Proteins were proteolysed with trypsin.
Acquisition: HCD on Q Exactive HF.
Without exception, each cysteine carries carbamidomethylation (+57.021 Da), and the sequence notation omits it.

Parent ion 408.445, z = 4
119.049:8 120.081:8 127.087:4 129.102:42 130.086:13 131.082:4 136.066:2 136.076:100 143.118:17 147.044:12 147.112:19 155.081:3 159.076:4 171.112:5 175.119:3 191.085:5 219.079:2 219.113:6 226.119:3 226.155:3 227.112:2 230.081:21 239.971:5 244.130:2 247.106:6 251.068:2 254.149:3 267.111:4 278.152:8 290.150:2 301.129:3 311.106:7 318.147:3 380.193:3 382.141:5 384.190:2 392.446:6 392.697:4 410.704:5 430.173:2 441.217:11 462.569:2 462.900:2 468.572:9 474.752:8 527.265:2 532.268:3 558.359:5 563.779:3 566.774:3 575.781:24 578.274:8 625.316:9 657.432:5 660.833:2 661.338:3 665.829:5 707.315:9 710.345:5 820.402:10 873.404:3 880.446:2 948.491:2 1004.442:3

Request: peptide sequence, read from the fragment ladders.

The precursor has m/z 408.445 and charge 4+, which gives a neutral mass of 1629.751 Da.

y series | from C-terminus | start H2O + H+ (19.018):
y1 147.112: +128.094 = K
y2 278.152: +131.040 = M
y3 441.217: +163.065 = Y
y4 578.274: +137.057 = H
y5 707.315: +129.041 = E
y6 820.402: +113.087 = L/I
y7 948.491: +128.089 = K
Last y ion to MH+: 682.27 = a stretch that the mass alone does not identify

Stepping through the b ions from the N-terminus, beginning from a proton (1.007):
b2 311.106: +310.099 = a gap that could be M(+15.99) + Y
b3 382.141: +71.035 = A

b 382.141 plus y 948.491 differs from the neutral mass plus two protons by 301.13 = a stretch that the mass alone does not identify

Combined: [gap 310.099]A[gap 301.13]KLEHYMK. These steps give only the mass of each gap. Each L may be isoleucine.

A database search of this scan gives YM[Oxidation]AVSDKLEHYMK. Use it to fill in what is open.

The gap of 310.099 is YM[Oxidation], calculated 310.099.
The gap of 301.13 is VSD, calculated 301.127.
The whole peptide comes to 1629.753 Da, against 1629.751 measured.

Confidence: 99%
Peak assignments: {"147.112": "y1", "278.152": "y2", "441.217": "y3", "578.274": "y4", "707.315": "y5", "820.402": "y6", "410.704": "y6²⁺", "948.491": "y7", "474.752": "y7²⁺", "532.268": "y8²⁺", "575.781": "y9²⁺", "384.190": "y9³⁺", "625.316": "y10²⁺", "660.833": "y11²⁺", "311.106": "b2", "382.141": "b3", "129.102": "y1-H2O", "130.086": "y1-NH3", "566.774": "y9-H2O²⁺", "247.106": "b2-CH4SO", "392.446": "precursor-CH4SO⁴⁺", "143.118": "int. AV-CO", "171.112": "int. AV", "191.085": "int. M[Oxidation]A-CO", "219.079": "int. M[Oxidation]A", "244.130": "int. DK", "301.129": "int. HY", "318.147": "int. M[Oxidation]AV", "380.193": "int. LEH", "430.173": "int. EHY", "136.076": "imm(Y)", "392.697": "precursor-CH4SO⁴⁺+i", "661.338": "y11²⁺+i"}